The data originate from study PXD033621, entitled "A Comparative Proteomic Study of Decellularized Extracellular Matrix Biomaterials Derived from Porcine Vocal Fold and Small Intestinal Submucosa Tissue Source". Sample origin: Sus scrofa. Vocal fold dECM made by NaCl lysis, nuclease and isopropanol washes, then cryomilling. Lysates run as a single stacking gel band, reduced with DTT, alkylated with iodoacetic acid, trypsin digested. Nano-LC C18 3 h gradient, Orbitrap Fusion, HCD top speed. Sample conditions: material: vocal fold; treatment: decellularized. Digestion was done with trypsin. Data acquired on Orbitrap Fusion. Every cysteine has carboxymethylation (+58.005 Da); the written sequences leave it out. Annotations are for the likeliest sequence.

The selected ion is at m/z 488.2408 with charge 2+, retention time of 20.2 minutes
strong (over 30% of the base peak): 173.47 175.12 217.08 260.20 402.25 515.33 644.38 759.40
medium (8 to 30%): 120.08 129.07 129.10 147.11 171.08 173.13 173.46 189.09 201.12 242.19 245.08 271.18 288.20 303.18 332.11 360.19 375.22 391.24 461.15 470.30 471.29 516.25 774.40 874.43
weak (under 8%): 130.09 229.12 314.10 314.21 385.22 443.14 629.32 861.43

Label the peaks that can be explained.
y1 = 175.12, a2 = 189.09, b2 = 217.08, int DE = 245.08, y2 = 303.18, b3-H2O = 314.10, b3 = 332.11, y3-NH3 = 385.22, y3 = 402.25, b4-H2O = 443.14, b4 = 461.15, y4 = 515.33, y5 = 644.38, y6 = 759.40, y7 = 874.43

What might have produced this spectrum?
TDDEIVQR
Probability: 99%
Lower-ranked matches: none close